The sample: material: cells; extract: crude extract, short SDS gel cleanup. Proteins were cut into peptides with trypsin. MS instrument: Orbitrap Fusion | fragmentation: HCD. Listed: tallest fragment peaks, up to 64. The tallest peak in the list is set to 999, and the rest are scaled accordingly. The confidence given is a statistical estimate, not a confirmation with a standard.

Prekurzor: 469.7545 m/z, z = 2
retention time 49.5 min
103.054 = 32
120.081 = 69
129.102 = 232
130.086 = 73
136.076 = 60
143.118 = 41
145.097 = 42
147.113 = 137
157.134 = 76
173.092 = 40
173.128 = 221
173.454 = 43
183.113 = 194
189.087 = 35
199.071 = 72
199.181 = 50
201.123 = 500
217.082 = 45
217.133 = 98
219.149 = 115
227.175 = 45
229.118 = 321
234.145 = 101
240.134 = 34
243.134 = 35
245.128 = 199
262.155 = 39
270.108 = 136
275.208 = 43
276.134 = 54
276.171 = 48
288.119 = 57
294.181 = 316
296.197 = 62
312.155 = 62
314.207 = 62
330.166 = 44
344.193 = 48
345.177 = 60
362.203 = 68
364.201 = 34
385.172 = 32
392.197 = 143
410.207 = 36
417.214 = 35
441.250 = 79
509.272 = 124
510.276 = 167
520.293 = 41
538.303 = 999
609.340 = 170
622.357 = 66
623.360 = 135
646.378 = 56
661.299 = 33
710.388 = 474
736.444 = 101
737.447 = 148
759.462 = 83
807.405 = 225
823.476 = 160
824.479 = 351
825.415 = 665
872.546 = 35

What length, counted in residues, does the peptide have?
The peptide is 8 residues long.

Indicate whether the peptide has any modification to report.
No, none.

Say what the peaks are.
147.113 [y1]; 294.181 [y2]; 441.250 [y3]; 538.303 [y4]; 609.340 [y5]; 710.388 [y6]; 825.415 [y7]; 229.118 [b2]; 330.166 [b3]; 129.102 [y1-H2O]; 130.086 [y1-NH3]; 276.171 [y2-H2O]; 520.293 [y4-H2O]; 807.405 [y7-H2O]; 312.155 [b3-H2O]; 201.123 [a2]; 145.097 [int. TA-CO]; 173.092 [int. TA]; 189.087 [int. DT-CO]; 199.071 [int. DT-H2O]; 217.082 [int. DT]; 217.133 [int. PF-CO]; 245.128 [int. PF]; 270.108 [int. DTA-H2O]; 288.119 [int. DTA]; 385.172 [int. DTAP]; 392.197 [int. PFF]; 417.214 [int. TAPF]; 120.081 [immonium F]

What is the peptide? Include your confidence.
IDTAPFFK (prob. 99%)
Another precursor seems to contribute: ISLLFQSK/2 at m/z 468.28, with 234.145 [y2]; 314.207 [b3]; 362.203 [y3]; 509.272 [y4]; 622.357 [y5]